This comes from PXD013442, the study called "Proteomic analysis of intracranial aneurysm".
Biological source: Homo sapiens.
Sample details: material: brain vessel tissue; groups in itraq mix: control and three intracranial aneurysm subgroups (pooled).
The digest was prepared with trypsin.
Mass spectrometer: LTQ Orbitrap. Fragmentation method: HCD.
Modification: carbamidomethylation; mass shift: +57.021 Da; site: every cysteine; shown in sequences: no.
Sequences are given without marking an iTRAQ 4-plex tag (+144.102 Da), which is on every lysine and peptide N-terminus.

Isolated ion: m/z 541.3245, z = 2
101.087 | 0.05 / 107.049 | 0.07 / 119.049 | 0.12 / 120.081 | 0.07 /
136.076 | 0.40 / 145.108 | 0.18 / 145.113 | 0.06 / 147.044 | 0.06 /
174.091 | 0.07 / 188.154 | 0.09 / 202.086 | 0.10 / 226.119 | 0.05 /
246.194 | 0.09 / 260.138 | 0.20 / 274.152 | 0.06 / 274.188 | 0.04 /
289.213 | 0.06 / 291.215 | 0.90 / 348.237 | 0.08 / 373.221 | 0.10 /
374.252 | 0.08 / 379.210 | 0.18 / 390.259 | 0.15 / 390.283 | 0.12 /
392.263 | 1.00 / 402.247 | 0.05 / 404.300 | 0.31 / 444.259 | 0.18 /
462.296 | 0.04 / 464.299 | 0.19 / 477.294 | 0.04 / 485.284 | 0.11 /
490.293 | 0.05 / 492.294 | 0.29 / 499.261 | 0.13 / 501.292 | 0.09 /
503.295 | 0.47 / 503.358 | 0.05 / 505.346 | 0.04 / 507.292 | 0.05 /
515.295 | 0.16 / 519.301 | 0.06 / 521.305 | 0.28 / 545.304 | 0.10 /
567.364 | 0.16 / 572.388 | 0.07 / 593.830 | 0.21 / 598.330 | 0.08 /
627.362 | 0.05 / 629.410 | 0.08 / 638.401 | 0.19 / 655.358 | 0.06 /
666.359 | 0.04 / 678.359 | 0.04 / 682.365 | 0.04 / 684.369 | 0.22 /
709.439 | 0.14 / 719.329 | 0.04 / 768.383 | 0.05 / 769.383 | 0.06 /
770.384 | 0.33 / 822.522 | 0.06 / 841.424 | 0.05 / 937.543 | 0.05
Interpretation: DIAAYIK, probability 99%
Molecular formula: C45[13C]6H84N10[15N]2O13
Calculated mass: 1080.6423 Da
Precursor mass error: -7.2 ppm
Explained intensity: 32%
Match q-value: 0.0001
Observed mass: 1080.634 Da
Annotated peaks: 291.215 is y1, 404.300 is y2, 567.364 is y3, 638.401 is y4, 709.439 is y5, 822.522 is y6, 260.138 is b1, 373.221 is b2, 444.259 is b3, 515.295 is b4, 678.359 is b5, 274.188 is y1-NH3, 136.076 is imm Y